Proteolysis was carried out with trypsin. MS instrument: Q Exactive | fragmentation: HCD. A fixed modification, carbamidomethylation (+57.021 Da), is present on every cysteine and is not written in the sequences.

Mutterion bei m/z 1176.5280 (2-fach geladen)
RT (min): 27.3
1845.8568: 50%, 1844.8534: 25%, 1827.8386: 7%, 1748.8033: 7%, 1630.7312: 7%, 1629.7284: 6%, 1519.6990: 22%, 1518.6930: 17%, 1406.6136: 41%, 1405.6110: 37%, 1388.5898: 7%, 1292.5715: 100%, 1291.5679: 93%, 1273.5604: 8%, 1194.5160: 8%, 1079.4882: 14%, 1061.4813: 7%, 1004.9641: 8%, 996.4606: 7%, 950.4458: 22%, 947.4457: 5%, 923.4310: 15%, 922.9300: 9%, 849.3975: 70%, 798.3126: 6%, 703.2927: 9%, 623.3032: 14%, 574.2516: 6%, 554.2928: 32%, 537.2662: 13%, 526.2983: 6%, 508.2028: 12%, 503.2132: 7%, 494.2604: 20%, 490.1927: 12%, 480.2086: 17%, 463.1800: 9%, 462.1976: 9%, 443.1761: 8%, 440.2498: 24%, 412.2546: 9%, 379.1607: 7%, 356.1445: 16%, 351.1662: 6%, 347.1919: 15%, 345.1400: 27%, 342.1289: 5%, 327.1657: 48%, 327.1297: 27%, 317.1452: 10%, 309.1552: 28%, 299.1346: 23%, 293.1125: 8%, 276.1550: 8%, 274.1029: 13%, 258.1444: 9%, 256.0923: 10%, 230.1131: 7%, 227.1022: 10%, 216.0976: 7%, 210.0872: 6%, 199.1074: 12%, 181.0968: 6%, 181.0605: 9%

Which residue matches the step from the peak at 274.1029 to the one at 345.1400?
The residue matching the gap of 71.0371 is alanine (A), residue mass 71.0371.

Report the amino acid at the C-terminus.
Lysine (K).

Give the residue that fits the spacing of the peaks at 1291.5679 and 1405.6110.
The residue matching the gap of 114.0431 is asparagine (N), residue mass 114.0429.

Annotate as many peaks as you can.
{"276.1550": "y2 +EK", "347.1919": "y3 +A", "494.2604": "y4 +F", "623.3032": "y5 +E", "849.3975": "y7 +PE", "950.4458": "y8 +T", "1079.4882": "y9 +E", "1194.5160": "y10 +D", "1291.5679": "y11 +P", "1405.6110": "y12 +N", "1518.6930": "y13 +L", "1844.8534": "y16 +PTQ", "922.9300": "y16^2", "274.1029": "b3 +ESG", "345.1400": "b4 +A", "508.2028": "b5 +Y", "947.4457": "b9", "1061.4813": "b10 +N", "1273.5604": "b12 +PD", "258.1444": "y2-H2O", "1388.5898": "y12-NH3", "1629.7284": "y14-NH3", "1827.8386": "y16-NH3", "256.0923": "b3-H2O", "327.1297": "b4-H2O", "490.1927": "b5-H2O", "317.1452": "a4", "480.2086": "a5", "181.0968": "int PT-H2O", "199.1074": "int PT", "216.0976": "int SGA", "227.1022": "int PE", "230.1131": "int TQ", "309.1552": "int PTQ-H2O", "327.1657": "int PTQ", "342.1289": "int PDE", "356.1445": "int PEE", "379.1607": "int SGAY", "440.2498": "int PTQL", "443.1761": "int PDET", "503.2132": "int PEEF", "554.2928": "int PTQLN", "574.2516": "int PEEFA", "703.2927": "int PEEFAE", "923.4310": "y16^2 13C", "1292.5715": "y11 13C", "1406.6136": "y12 13C", "1519.6990": "y13 13C", "1630.7312": "y14-NH3 13C", "1845.8568": "y16 13C"}

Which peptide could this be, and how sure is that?
ESGAYPTQLNPDETPEEFAEK
Match confidence: 99%
Close rivals: none

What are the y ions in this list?
y2, y3, y4, y5, y7, y8, y9, y10, y11, y12, y13 and y16.